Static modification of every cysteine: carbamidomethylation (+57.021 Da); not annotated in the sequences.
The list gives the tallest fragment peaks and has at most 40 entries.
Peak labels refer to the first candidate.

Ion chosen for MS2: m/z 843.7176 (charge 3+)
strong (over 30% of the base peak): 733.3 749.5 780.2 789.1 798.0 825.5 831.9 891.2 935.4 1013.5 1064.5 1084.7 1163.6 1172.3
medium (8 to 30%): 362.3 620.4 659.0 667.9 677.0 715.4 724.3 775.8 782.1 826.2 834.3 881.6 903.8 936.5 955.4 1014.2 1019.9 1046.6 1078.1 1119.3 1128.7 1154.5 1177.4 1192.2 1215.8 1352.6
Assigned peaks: 362.3 y4, 620.4 y6, 749.5 y7, 935.4 y8, 1064.5 y9, 1177.4 y10, 1013.5 y20 2+, 1078.1 y21 2+, 1128.7 y22 2+, 1172.3 y23 2+, 782.1 y23 3+, 1215.8 y24 2+, 1352.6 b15, 677.0 b15 2+, 733.3 b16 2+, 798.0 b17 2+, 891.2 b18 2+, 955.4 b19 2+, 1019.9 b20 2+, 1084.7 b21 2+, 1163.6 b23 2+, 1192.2 b24 2+, 1046.6 y9-H2O, 667.9 b15-H2O 2+, 724.3 b16-H2O 2+, 789.1 b17-H2O 2+, 1154.5 b23-H2O 2+, 936.5 y8 isotope
Best match: VSSTEPHGLGGDSGALEWEEESAGK 99%
Calculated mass: 2528.1303 Da
Mass error: +0.3 ppm
Explained intensity: 72%
Bonds covered: 14 of 24
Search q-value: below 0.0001
Residues the ladder does not order: P6-A15, S22-A23

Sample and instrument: Sample source (organism): Verticillium longisporum. Conditions of this sample: strain: Vl43; material: culture supernatant (exoproteome); medium: simulated xylem medium; time: 4 days in test medium after 4 days pre-culture. Protease used: trypsin. Acquisition details: instrument LTQ Orbitrap Velos, fragmentation CID. The fragment scans are low resolution (about ±0.5 m/z).